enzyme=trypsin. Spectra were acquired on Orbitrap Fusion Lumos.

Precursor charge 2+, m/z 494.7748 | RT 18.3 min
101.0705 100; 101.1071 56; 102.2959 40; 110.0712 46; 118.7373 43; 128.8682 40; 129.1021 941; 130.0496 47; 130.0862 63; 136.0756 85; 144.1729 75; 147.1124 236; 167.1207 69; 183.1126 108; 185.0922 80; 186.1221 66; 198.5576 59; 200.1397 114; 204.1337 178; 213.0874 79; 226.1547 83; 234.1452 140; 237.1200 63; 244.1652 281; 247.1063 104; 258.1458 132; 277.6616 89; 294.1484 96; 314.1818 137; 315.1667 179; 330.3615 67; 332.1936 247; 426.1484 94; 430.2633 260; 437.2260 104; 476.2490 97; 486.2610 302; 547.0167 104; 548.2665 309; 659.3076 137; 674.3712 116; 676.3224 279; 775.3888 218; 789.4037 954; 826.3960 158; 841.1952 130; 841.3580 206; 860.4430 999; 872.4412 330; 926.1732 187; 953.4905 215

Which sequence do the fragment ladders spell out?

The precursor ion at m/z 494.7748 carries charge 2+, so its neutral mass is 987.535 Da.

y ions in order from the C-terminus, measured from water plus a proton (19.018):
y1 147.1124: +128.0946 = K
y2 204.1337: +57.0213 = G
y3 332.1936: +128.0599 = Q
y5 548.2665: +216.0729 = a gap (could be D + T, or E + S, in either order)
y6 676.3224: +128.0559 = Q
y7 789.4037: +113.0813 = L/I
y8 860.4430: +71.0393 = A
From the final y ion to the whole peptide (MH+): 128.10 = K

Together the steps give KALQ[216.0729 Da]QGK, with each open stretch written as its mass. Read L as L or I.

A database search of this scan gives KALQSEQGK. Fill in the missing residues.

- SE: calculated 216.075, observed 216.0729
The peptide's calculated mass is 987.535 Da.

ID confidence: confident
Annotation:
- immonium Q, 101.0705
- a1, 101.1071
- y1-H2O, 129.1021
- y1-NH3, 130.0862
- y1, 147.1124
- b2-NH3, 183.1126
- y2-H2O, 186.1221
- b2, 200.1397
- y2, 204.1337
- y3-H2O, 314.1818
- y3-NH3, 315.1667
- y3, 332.1936
- prec-NH3 2+, 486.2610
- y5, 548.2665
- y6-NH3, 659.3076
- y6, 676.3224
- y7, 789.4037
- y8, 860.4430